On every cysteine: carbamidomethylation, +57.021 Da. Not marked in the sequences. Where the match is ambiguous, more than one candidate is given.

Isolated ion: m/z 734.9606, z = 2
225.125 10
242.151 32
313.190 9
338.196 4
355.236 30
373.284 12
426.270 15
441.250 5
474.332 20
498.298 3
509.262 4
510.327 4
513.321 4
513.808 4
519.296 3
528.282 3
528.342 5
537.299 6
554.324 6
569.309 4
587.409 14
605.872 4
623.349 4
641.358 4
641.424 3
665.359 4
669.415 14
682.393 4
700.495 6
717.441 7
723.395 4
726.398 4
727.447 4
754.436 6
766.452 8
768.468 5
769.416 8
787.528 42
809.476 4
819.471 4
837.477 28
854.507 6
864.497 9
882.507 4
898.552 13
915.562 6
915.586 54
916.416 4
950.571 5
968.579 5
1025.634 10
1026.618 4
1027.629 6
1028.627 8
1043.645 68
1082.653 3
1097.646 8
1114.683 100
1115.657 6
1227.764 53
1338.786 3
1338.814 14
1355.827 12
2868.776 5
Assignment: LQIAQQSLLTLLK
Confidence: more likely than not, 70%
Also possible: IQIAQQSLLTLLK [less likely, 30%]
Measured neutral mass: 1467.907 Da
Assignments (top candidate): b(2)-17 225.125; b(2) 242.151; b(3) 355.236; y(3) 373.284; b(4) 426.270; y(4) 474.332; y(9)-18^2+ 513.321; y(9)-17^2+ 513.808; b(5)-17 537.299; b(5) 554.324; y(5) 587.409; y(11)-17^2+ 605.872; b(6)-17 665.359; y(12)-18^2+ 669.415; b(6) 682.393; y(6) 700.495; b(7) 769.416; y(7) 787.528; a(8) 854.507; b(8)-18 864.497; b(8) 882.507; y(8)-17 898.552; y(8) 915.586; y(9)-18 1025.634; y(9)-17 1026.618; y(9) 1043.645; y(10)-17 1097.646; y(10) 1114.683; y(11) 1227.764; y(12)-17 1338.786; y(12) 1355.827

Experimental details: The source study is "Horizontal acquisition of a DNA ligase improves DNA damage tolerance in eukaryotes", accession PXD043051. This one is from Adineta vaga. Conditions of this sample: material: whole animal soluble protein extract. Digestion was done with trypsin. MS used: timsTOF Pro.